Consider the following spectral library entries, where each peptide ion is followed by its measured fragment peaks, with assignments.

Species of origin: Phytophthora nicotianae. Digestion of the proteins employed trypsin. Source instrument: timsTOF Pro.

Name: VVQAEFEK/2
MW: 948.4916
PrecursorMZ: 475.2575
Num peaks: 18
258.147 12 y2-H2O
276.158 16 y2
327.204 15 b3
329.147 21 int QAE
423.227 85 y3
458.206 13
459.190 20
534.259 38 y4-H2O
552.269 90 y4
587.254 34
605.260 39
623.307 345 y5
716.331 20
733.356 149 y6-H2O
734.340 352 y6-NH3
751.367 999 y6
815.397 27
850.434 322 y7
Estimated confidence: almost certain